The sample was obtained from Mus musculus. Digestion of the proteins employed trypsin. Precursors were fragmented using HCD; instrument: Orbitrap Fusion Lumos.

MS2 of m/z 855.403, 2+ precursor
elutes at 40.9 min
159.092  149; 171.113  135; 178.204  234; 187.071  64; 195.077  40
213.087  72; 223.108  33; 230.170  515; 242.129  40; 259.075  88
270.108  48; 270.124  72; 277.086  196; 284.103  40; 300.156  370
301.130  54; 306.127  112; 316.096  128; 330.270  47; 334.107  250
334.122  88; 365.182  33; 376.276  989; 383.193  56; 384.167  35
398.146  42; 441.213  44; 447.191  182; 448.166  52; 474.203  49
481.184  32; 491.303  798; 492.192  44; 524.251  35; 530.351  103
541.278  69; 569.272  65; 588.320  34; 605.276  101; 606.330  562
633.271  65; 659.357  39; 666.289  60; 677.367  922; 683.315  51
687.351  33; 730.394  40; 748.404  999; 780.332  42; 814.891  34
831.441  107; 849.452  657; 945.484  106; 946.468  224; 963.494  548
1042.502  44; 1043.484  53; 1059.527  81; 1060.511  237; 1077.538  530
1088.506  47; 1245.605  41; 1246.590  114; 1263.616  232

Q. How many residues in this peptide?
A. The peptide has 13 residues.

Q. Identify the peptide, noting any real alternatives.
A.
1) LGEM(ox)WNNTAADDK(tmt)	0.99

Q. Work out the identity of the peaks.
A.
immonium W	159.092
b2	171.113
internal-GE	187.071
tag ion	230.170
internal-EM(ox)-H2O	259.075
internal-EM(ox)	277.086
b3	300.156
internal-WN	301.130
internal-M(ox)W-CO	306.127
internal-GEM(ox)-H2O	316.096
internal-GEM(ox)	334.107
internal-M(ox)W	334.122
y1	376.276
b4-CH4SO	383.193
b4	447.191
internal-M(ox)WN	448.166
y2	491.303
b5-CH4SO	569.272
y3-H2O	588.320
a5	605.276
y3	606.330
b5	633.271
y4-H2O	659.357
y4	677.367
b6-CH4SO	683.315
y5-H2O	730.394
y5	748.404
y6-H2O	831.441
y6	849.452
y7-H2O	945.484
y7-NH3	946.468
y7	963.494
y8-H2O	1059.527
y8-NH3	1060.511
y8	1077.538
y9-H2O	1245.605
y9-NH3	1246.590
y9	1263.616